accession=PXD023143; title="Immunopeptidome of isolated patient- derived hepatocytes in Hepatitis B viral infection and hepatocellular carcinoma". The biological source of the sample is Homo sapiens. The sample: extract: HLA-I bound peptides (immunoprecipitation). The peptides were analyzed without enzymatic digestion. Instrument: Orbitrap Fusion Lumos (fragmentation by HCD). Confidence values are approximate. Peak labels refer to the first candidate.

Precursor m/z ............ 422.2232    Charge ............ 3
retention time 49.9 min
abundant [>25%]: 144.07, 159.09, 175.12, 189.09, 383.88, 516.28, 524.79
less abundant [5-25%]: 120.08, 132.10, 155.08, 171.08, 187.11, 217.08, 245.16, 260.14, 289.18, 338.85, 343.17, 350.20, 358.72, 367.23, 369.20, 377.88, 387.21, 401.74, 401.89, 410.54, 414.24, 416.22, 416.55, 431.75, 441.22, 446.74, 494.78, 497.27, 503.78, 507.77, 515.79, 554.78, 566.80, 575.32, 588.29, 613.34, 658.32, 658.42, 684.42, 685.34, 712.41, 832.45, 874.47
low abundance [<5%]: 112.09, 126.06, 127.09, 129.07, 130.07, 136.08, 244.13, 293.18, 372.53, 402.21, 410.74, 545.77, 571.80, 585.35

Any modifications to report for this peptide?
None to report.

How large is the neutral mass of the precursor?
The calculation (m/z − 1.00728) × 3 returns 1263.648 Da.

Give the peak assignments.
175.12 [y1 +R]; 289.18 [y4^2+ +FVR]; 367.23 [y5^2+ +R]; 431.75 [y6^2+ +E]; 524.79 [y7^2+ +W]; 350.20 [y7^3+]; 575.32 [y8^2+ +T]; 383.88 [y8^3+]; 217.08 [b2 +DT]; 358.72 [y5-NH3^2+]; 515.79 [y7-H2O^2+]; 516.28 [y7-NH3^2+]; 566.80 [y8-NH3^2+]; 189.09 [a2]; 416.22 [precursor-H2O^3+]; 416.55 [precursor-NH3^3+]; 112.09 [immonium R-NH3]; 120.08 [immonium F]; 159.09 [immonium W]

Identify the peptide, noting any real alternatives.
DTWERFVRR (confident, 99%)